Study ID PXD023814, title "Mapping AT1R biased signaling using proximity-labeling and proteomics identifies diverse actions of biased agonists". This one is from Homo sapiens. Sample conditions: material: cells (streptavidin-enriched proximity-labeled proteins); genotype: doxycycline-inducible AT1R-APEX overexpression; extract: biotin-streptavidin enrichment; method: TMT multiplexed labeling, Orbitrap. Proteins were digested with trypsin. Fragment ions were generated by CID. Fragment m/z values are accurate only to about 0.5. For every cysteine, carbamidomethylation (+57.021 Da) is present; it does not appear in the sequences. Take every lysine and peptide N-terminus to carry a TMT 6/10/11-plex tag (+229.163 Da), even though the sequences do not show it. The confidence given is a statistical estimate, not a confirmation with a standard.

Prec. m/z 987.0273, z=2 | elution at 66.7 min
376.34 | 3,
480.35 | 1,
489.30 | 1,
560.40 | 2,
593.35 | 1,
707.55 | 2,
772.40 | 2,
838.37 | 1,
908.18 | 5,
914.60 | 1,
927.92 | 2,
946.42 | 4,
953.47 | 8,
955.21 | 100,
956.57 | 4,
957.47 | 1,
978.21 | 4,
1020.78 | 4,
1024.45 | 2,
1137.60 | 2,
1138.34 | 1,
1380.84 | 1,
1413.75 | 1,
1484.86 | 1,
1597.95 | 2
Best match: SYLNMDAIM(+15.99)EAIK [99%]
Modifications: oxidation on M9; Formula: C81[13C]8H147N17[15N]2O26S2; Precursor error: -0.7 ppm; Matched intensity: 18%; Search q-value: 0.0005; Protein match: Propionyl-CoA carboxylase alpha chain, mitochondrial (PCCA, P05165); Protein's organism: Homo sapiens; Precursor neutral mass: 1972.040 Da; Residues whose order the peaks leave open: S1-Y2, L3-N4, M5-D6, A7-I8, M9-E10, A11-I12
What each peak is: 376.34 -> y1, 480.35 -> b2, 560.40 -> y3, 707.55 -> b4, 953.47 -> b6, 978.21 -> precursor-H2O 2+, 1020.78 -> y7, 1137.60 -> b8, 1413.75 -> b10